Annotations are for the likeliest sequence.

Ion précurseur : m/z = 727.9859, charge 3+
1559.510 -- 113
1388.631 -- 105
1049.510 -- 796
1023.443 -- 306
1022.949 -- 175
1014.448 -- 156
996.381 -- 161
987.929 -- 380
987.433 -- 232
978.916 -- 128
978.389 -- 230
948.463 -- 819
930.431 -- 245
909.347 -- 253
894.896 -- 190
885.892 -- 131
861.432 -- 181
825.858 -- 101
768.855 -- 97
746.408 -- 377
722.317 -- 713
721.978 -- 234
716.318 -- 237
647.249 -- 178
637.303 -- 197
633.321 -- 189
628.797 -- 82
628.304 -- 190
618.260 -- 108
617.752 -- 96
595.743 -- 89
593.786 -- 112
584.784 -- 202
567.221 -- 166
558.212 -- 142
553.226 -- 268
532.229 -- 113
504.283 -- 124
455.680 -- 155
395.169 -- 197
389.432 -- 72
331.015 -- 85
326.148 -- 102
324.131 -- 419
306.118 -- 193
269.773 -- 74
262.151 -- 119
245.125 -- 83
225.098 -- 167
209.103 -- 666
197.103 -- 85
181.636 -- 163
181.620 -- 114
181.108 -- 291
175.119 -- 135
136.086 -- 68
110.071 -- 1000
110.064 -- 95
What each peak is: 110.071: imm(H) | 175.119: y1 | 181.108: a2 | 197.103: internal-SH-28 | 209.103: b2 | 225.098: internal-SH | 245.125: y2-17 | 262.151: y2 | 306.118: b3-18 | 324.131: b3 | 326.148: internal-SHT | 395.169: b4 | 504.283: y4 | 532.229: b5 | 558.212: b10-18(2+) | 567.221: b10(2+) | 584.784: y10-18(2+) | 593.786: y10(2+) | 617.752: b11(2+) | 618.260: b11(2+)+i | 628.304: y11-18(2+) | 628.797: y11-17(2+) | 633.321: y5 | 637.303: y11(2+) | 647.249: b6 | 721.978: p-18(3+) | 722.317: p-17(3+) | 746.408: y6 | 825.858: y14(2+) | 861.432: y7 | 885.892: y15-17(2+) | 909.347: b8 | 948.463: y8 | 978.916: y17-17(2+) | 987.433: y17(2+) | 987.929: y17(2+)+i | 996.381: b9 | 1014.448: y18-17(2+) | 1022.949: y18(2+) | 1023.443: y18(2+)+i | 1049.510: y9 | 1388.631: y12
Candidates, best first:
  HADAHDFDSHTSDLEEISR (prob. 0.99)
Mods: none
Monoisotopic mass: 2180.9359 Da
Mass error: -0.0 ppm
Cleavages seen: 17 of 18
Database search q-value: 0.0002
Measured neutral mass: 2180.936 Da
Cleavage: one end was not made by the enzyme
Order taken from the database: E16-I17

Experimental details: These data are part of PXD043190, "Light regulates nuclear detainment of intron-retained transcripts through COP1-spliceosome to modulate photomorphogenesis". The sample under study is from Arabidopsis thaliana. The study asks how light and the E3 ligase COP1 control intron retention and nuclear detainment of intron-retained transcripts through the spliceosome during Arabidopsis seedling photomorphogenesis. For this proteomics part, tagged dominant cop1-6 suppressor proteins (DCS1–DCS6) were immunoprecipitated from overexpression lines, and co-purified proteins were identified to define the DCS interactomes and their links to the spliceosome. Proteins were proteolysed with trypsin. Fragment spectra were generated by HCD and measured on Orbitrap Fusion.